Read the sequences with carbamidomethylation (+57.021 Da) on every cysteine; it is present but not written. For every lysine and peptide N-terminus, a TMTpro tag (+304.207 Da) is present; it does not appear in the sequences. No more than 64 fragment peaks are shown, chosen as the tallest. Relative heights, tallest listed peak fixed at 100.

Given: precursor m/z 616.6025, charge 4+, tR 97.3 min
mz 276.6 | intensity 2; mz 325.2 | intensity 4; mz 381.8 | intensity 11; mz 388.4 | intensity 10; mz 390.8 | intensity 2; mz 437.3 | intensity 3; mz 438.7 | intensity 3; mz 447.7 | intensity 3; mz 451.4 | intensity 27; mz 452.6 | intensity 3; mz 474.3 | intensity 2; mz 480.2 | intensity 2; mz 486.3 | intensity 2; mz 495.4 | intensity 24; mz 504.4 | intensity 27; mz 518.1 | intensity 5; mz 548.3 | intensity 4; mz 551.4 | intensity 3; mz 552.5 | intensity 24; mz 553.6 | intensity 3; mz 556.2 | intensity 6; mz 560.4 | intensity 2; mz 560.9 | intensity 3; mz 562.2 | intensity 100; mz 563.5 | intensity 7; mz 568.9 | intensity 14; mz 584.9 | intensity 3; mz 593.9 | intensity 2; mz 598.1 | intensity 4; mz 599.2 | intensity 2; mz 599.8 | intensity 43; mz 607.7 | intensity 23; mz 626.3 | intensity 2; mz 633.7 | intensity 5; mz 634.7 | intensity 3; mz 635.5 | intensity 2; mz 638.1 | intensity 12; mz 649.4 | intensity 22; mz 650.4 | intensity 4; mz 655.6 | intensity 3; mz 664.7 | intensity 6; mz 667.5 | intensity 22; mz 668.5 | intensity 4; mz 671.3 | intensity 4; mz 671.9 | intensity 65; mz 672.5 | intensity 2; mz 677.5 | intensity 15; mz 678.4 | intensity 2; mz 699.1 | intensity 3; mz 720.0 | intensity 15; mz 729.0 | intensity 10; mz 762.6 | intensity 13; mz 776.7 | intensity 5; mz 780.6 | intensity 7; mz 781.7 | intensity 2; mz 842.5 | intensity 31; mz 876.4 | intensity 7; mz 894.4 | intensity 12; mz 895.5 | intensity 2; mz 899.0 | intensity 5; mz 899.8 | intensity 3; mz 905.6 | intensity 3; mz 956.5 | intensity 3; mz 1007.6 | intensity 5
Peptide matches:
1. IMEDTIEDKLDTK [confident, 99%]
Mods: only the fixed ones
Calculated monoisotopic mass: 2462.3760 Da
Intensity explained: 38%
Bond coverage: 7 of 12
Organism: Mus musculus
Residues the ladder does not order: I1-T5, D8-K9
Marked peaks:
ion	m/z
b9^2	842.5
y1	451.4
b6^2	504.4
y2	552.5
b6-H2O^2	495.4
y3	667.5
y7-H2O^2	720.0
b7^2	568.9
y4-H2O	762.6
b5	894.4
y7^2	729.0
y4	780.6
y6^2	664.7
b6	1007.6
y3 13C	668.5
y1 13C	452.6
y2 13C	553.6
y4 13C	781.7
y4^2	390.8
b5 13C	895.5

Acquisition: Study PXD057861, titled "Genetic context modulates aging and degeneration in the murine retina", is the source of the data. The sample material stems from Mus musculus. Experimental condition: material: retina; mixed conditions: nine mouse strains at 4, 12 and 18 months, both sexes, plus pooled carrier channel. Digested with trypsin. Instrument and fragmentation method: Orbitrap Eclipse, CID. Fragment masses are of low resolution, good to about 0.5 m/z.